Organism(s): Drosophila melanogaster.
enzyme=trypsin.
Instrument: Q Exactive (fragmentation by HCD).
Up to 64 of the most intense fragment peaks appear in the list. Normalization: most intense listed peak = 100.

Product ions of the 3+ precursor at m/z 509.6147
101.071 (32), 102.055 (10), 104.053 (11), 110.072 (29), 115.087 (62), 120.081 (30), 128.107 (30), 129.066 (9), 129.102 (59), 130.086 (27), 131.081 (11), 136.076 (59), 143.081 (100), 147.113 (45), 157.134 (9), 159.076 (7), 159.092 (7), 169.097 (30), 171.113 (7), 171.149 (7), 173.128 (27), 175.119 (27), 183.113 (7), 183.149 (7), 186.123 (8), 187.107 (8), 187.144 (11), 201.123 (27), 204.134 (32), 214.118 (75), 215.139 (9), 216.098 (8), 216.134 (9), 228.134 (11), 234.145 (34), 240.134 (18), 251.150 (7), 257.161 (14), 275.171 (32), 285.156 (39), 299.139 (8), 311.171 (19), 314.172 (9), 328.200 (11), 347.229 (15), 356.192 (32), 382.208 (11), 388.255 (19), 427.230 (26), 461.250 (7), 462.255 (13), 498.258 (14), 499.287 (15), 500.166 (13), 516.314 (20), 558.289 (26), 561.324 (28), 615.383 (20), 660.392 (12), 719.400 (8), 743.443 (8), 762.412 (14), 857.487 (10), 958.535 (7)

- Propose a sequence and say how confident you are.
  AAAAAAAATNQVQLAGK (99%)

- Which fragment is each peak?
  imm. Q at 101.071, a2 at 115.087, internal-AG at 129.066, y1-H2O at 129.102, y1-NH3 at 130.086, b2 at 143.081, y1 at 147.113, a3 at 186.123, y2-NH3 at 187.107, y2 at 204.134, b3 at 214.118, internal-TN at 216.098, internal-QV at 228.134, y3-H2O at 257.161, y3 at 275.171, b4 at 285.156, a5 at 328.200, b5 at 356.192, y4 at 388.255, b6 at 427.230, y15^3 at 462.255, y5-NH3 at 499.287, y5 at 516.314, y6 at 615.383, y16-H2O^2 at 719.400, y7 at 743.443, y8 at 857.487, y9 at 958.535